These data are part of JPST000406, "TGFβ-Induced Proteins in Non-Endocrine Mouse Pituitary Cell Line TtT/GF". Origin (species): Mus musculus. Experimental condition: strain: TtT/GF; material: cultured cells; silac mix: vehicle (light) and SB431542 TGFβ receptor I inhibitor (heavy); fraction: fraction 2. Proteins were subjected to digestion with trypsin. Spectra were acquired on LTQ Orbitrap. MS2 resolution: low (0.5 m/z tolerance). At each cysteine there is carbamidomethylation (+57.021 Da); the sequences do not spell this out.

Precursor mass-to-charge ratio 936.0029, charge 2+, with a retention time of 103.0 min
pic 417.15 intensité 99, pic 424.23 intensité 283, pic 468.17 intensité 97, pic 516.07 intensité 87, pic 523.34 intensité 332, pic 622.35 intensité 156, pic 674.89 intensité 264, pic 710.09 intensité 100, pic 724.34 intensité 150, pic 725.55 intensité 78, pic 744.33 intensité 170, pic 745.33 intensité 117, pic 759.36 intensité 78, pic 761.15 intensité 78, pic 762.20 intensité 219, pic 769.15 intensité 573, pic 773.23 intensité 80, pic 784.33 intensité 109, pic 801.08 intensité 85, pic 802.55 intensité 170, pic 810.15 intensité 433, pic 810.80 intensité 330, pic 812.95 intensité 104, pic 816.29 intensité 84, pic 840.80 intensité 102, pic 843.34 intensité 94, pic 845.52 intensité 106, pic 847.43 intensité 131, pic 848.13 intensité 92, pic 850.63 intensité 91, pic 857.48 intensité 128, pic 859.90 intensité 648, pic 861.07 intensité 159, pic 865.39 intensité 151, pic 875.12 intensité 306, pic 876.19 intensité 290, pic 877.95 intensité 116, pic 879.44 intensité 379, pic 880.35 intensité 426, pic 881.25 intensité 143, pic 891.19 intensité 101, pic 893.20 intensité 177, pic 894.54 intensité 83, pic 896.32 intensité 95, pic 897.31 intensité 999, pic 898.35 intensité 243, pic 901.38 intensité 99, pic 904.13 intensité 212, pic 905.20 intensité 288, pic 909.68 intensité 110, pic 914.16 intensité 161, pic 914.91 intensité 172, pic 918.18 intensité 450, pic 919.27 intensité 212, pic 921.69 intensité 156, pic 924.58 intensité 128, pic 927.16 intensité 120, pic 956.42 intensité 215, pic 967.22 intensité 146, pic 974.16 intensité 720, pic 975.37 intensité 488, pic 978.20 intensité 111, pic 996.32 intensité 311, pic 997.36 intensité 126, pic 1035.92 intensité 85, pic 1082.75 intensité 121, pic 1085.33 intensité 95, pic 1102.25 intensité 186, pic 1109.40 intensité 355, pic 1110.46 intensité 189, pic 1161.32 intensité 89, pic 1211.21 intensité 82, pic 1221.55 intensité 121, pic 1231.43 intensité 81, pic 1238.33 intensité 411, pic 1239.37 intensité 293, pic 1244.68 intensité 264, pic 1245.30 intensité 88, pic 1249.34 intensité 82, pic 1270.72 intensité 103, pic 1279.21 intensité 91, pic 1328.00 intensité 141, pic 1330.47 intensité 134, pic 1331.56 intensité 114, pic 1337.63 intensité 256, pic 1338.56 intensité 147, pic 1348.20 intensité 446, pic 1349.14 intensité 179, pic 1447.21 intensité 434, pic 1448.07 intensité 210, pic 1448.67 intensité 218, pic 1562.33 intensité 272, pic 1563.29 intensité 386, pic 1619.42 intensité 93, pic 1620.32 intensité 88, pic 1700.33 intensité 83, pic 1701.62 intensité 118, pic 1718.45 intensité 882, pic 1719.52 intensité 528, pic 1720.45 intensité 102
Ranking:
* LGFSEVELVQM[Oxidation]VVDGVK[Label:13C(6)], probability 99%
Chemical formula: C77[13C]6H137N19O27S | Monoisotopic mass: 1869.9853 Da | Bonds covered: 13 of 16 | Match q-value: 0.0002 | Taxon: Mus musculus | Order not shown by the fragments: F3-E5, V13-D14
Interpreted peaks: 516.07 b5-18; 762.20 b7; 769.15 y7; 850.63 y15(2+); 875.12 b8; 879.44 y16(2+); 897.31 y8; 898.35 y8+i; 974.16 b9; 996.32 y9; 997.36 y9+i; 1085.33 b10-17; 1102.25 b10; 1109.40 y10; 1110.46 y10+i; 1238.33 y11; 1239.37 y11+i; 1249.34 b11; 1330.47 b12-18; 1331.56 b12-18+i; 1337.63 y12; 1338.56 y12+i; 1348.20 b12; 1349.14 b12+i; 1562.33 b14; 1619.42 b15; 1620.32 b15+i; 1701.62 b16-17; 1718.45 b16; 1719.52 b16+i